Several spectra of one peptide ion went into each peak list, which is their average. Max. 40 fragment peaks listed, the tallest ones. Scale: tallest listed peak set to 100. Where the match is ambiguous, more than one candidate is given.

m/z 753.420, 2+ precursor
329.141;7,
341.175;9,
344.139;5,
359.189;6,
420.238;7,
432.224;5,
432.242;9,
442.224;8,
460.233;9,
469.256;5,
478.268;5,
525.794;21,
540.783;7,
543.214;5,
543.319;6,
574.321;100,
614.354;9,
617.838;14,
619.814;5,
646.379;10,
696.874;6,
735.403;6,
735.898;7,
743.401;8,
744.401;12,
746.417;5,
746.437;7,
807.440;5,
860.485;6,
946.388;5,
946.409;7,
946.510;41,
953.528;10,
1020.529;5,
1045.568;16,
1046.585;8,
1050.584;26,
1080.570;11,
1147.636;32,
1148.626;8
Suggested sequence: ISASPPPLEAASLPR (0.99)
Formula: C67H112N18O21 | Monoisotopic mass: 1504.8249 Da | Share of listed intensity explained: 55% | Cleavages seen: 8 of 14 | Order not fixed by the main ion series: S2-A3, P7-L8, A11-R15
Peak labels: b4-H2O at 341.175, b4 at 359.189, y10²⁺ at 525.794, y5 at 543.319, y11²⁺ at 574.321, y6 at 614.354, y12²⁺ at 617.838, y14²⁺ at 696.874, y7 at 743.401, parent-H2O²⁺ at 744.401, y9 at 953.528, y10 at 1050.584, y11 at 1147.636, y11+i at 1148.626

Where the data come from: The origin of the sample is Zea mays. The method of fragmentation was CID.